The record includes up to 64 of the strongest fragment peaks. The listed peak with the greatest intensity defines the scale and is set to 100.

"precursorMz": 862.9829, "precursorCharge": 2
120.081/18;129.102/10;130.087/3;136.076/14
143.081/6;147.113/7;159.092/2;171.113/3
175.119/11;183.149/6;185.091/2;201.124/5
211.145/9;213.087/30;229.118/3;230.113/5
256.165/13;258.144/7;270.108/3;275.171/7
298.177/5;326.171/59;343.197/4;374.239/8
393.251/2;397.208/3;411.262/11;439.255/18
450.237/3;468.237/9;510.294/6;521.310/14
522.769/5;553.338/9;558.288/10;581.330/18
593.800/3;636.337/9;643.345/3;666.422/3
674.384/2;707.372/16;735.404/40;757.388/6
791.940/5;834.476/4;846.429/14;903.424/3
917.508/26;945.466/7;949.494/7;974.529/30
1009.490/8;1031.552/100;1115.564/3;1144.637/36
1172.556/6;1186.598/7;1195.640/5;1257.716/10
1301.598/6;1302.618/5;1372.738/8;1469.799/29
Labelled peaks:
- imm. F, 120.081
- y1-H2O, 129.102
- y1-NH3, 130.087
- b2, 143.081
- y1, 147.113
- int LG, 171.113
- int LP-CO, 183.149
- int PD-CO, 185.091
- int DL-CO, 201.124
- int LP, 211.145
- int PD, 213.087
- int DL, 229.118
- b3, 256.165
- y2-NH3, 258.144
- y2, 275.171
- int LPD, 326.171
- y3, 374.239
- int ALPD, 397.208
- int LPDL, 439.255
- b5-H2O, 450.237
- y4, 521.310
- a6, 553.338
- b6, 581.330
- y5, 636.337
- int PIADFV, 643.345
- y6, 707.372
- y14++, 735.404
- y15++, 791.940
- y8, 917.508
- y9, 974.529
- y10, 1031.552
- y11, 1144.637
- y12, 1257.716
- y13, 1372.738
- y14, 1469.799
Best candidate: AALPDLLGGPIADFVQK
Posterior probability: 0.99
Theoretical neutral mass: 1723.9509 Da
Share of listed intensity explained: 76%
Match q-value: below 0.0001
Protein's organism: Paracoccus denitrificans
Order not shown by the fragments: P10-I11
Another precursor seems to contribute: RPFLQDGMVAAVEYYGDEALSVR, 3+, precursor 862.76. Ions: y1 175.119, y6 674.384, y8 846.429, b8 945.466, y9 1009.490, b10 1115.564, y10 1172.556, b11 1186.598, y11 1301.598

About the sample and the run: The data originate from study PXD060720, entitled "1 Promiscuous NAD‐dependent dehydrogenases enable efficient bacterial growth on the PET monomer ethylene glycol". Derived from Paracoccus denitrificans SD1. Sample conditions: material: cells. enzyme=trypsin. Recorded with HCD fragmentation (instrument: Orbitrap Exploris 480).